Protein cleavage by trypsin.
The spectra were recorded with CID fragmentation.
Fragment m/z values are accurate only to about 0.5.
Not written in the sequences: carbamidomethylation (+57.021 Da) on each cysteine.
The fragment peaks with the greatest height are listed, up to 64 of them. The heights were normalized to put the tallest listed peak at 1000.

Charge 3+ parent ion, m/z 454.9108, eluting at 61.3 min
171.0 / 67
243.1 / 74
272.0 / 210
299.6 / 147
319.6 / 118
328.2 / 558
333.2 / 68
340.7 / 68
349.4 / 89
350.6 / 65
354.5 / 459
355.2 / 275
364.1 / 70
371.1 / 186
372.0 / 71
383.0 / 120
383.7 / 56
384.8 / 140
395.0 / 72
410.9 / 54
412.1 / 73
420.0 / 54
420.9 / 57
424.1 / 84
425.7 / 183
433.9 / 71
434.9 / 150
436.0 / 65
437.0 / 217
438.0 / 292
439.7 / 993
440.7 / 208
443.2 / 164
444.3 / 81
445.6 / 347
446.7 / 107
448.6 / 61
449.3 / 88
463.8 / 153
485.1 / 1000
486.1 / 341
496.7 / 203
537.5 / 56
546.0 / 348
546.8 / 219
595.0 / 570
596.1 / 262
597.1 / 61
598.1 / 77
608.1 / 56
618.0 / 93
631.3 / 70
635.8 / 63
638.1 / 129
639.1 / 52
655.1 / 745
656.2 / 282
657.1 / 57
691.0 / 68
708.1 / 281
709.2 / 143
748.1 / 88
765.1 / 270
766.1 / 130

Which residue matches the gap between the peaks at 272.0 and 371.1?
Gap of 99.1 observed, consistent with residue mass 99.1 for valine (V).

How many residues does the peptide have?
A total of 12 residues.

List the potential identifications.
#1 FFDNAIGINVPR 99%

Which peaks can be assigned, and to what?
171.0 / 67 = none
243.1 / 74 = none
272.0 / 210 = y2+
299.6 / 147 = y5++
319.6 / 118 = none
328.2 / 558 = y6++
333.2 / 68 = none
340.7 / 68 = none
349.4 / 89 = none
350.6 / 65 = none
354.5 / 459 = b6++
355.2 / 275 = none
364.1 / 70 = none
371.1 / 186 = y3+
372.0 / 71 = none
383.0 / 120 = b7++
383.7 / 56 = none
384.8 / 140 = y7++
395.0 / 72 = none
410.9 / 54 = none
412.1 / 73 = none
420.0 / 54 = none
420.9 / 57 = none
424.1 / 84 = none
425.7 / 183 = none
433.9 / 71 = none
434.9 / 150 = none
436.0 / 65 = none
437.0 / 217 = none
438.0 / 292 = none
439.7 / 993 = b8++
440.7 / 208 = none
443.2 / 164 = none
444.3 / 81 = none
445.6 / 347 = none
446.7 / 107 = none
448.6 / 61 = none
449.3 / 88 = none
463.8 / 153 = none
485.1 / 1000 = y4+
486.1 / 341 = y4+ isotope
496.7 / 203 = b9++
537.5 / 56 = none
546.0 / 348 = b10++
546.8 / 219 = none
595.0 / 570 = b5+
596.1 / 262 = b5+ isotope
597.1 / 61 = none
598.1 / 77 = y5+
608.1 / 56 = y11++
618.0 / 93 = none
631.3 / 70 = none
635.8 / 63 = none
638.1 / 129 = none
639.1 / 52 = none
655.1 / 745 = y6+
656.2 / 282 = y6+ isotope
657.1 / 57 = none
691.0 / 68 = none
708.1 / 281 = b6+
709.2 / 143 = b6+ isotope
748.1 / 88 = none
765.1 / 270 = b7+
766.1 / 130 = b7+ isotope

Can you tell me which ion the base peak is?
At m/z 485.1: y4+, corresponding to the last 4 residues (NVPR), charge 1+.

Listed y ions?
y2, y3, y4, y5, y6, y7 and y11.

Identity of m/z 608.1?
For m/z 608.1, the assignment is y11++: the last 11 residues (FDNAIGINVPR), charge 2+.